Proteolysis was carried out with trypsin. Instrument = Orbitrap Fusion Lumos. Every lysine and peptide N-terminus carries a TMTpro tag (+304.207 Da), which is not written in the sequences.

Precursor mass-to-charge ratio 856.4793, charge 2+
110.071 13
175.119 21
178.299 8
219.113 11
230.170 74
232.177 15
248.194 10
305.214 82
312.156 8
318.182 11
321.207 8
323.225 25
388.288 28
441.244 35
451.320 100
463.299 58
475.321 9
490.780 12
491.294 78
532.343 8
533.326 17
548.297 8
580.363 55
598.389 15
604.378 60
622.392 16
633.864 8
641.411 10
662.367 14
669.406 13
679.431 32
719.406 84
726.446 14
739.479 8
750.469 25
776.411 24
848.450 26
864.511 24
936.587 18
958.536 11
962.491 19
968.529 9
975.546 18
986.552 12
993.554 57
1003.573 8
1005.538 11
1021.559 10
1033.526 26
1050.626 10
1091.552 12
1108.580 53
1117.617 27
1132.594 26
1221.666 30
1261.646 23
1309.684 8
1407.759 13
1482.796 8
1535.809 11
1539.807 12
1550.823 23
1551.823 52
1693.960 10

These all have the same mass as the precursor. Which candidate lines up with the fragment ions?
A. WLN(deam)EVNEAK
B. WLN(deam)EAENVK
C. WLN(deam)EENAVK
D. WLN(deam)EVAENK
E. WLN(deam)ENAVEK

Option E.

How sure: 0.99
Fragment matches:
451.320 → y1
580.363 → y2
679.431 → y3
750.469 → y4
864.511 → y5
993.554 → y6
1108.580 → y7
1221.666 → y8
491.294 → b1
604.378 → b2
719.406 → b3
848.450 → b4
962.491 → b5
1033.526 → b6
1132.594 → b7
1261.646 → b8
975.546 → y6-H2O
1091.552 → y7-NH3
463.299 → a1
1005.538 → a6
305.214 → cleaved tag